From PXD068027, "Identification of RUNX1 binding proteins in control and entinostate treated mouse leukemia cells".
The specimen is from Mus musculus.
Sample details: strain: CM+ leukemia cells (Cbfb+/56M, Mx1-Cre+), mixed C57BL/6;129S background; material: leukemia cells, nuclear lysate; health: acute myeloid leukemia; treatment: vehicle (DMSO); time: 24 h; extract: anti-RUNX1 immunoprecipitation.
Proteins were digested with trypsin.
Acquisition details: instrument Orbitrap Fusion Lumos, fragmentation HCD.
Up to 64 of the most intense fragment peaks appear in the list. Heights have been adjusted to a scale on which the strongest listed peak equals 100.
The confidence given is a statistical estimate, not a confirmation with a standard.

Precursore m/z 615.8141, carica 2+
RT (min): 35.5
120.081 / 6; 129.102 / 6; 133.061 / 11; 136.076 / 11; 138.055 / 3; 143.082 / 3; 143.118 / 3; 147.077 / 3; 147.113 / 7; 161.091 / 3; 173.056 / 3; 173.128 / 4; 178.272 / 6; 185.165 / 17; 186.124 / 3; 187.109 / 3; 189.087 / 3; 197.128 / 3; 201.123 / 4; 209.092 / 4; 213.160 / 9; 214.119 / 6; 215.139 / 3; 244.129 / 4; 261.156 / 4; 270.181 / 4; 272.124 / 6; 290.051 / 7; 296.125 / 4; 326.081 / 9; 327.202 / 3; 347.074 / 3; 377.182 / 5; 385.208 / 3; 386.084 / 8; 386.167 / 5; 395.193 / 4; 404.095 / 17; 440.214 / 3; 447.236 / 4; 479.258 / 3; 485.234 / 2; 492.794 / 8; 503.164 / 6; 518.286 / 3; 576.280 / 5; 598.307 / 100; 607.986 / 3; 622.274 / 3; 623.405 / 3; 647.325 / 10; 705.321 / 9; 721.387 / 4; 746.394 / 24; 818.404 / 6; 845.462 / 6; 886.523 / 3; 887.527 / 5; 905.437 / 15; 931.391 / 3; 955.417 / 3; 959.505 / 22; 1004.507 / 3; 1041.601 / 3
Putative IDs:
- DGVNVVEEEIK (99%)
Mods: none; Precursor error: -0.2 ppm; Share of listed intensity explained: 21%; Backbone bonds with an ion: 7 of 10; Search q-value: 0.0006; Organism: Mus musculus; Measured neutral mass: 1229.614 Da; Residues the ladder does not order: D1-G2, E8-I10
Ion assignments:
120.081 / 6 [n/a]; 129.102 / 6 [y1-H2O+]; 133.061 / 11 [n/a]; 136.076 / 11 [n/a]; 138.055 / 3 [n/a]; 143.082 / 3 [n/a]; 143.118 / 3 [n/a]; 147.077 / 3 [n/a]; 147.113 / 7 [y1+]; 161.091 / 3 [n/a]; 173.056 / 3 [b2+]; 173.128 / 4 [n/a]; 178.272 / 6 [n/a]; 185.165 / 17 [n/a]; 186.124 / 3 [n/a]; 187.109 / 3 [n/a]; 189.087 / 3 [n/a]; 197.128 / 3 [n/a]; 201.123 / 4 [n/a]; 209.092 / 4 [n/a]; 213.160 / 9 [n/a]; 214.119 / 6 [n/a]; 215.139 / 3 [n/a]; 244.129 / 4 [a3+]; 261.156 / 4 [n/a]; 270.181 / 4 [n/a]; 272.124 / 6 [b3+]; 290.051 / 7 [n/a]; 296.125 / 4 [n/a]; 326.081 / 9 [n/a]; 327.202 / 3 [n/a]; 347.074 / 3 [n/a]; 377.182 / 5 [n/a]; 385.208 / 3 [n/a]; 386.084 / 8 [n/a]; 386.167 / 5 [b4+]; 395.193 / 4 [n/a]; 404.095 / 17 [n/a]; 440.214 / 3 [n/a]; 447.236 / 4 [n/a]; 479.258 / 3 [n/a]; 485.234 / 2 [b5+]; 492.794 / 8 [n/a]; 503.164 / 6 [n/a]; 518.286 / 3 [y4+]; 576.280 / 5 [n/a]; 598.307 / 100 [n/a]; 607.986 / 3 [n/a]; 622.274 / 3 [n/a]; 623.405 / 3 [n/a]; 647.325 / 10 [y5+]; 705.321 / 9 [n/a]; 721.387 / 4 [n/a]; 746.394 / 24 [y6+]; 818.404 / 6 [n/a]; 845.462 / 6 [y7+]; 886.523 / 3 [n/a]; 887.527 / 5 [n/a]; 905.437 / 15 [n/a]; 931.391 / 3 [n/a]; 955.417 / 3 [n/a]; 959.505 / 22 [y8+]; 1004.507 / 3 [n/a]; 1041.601 / 3 [n/a]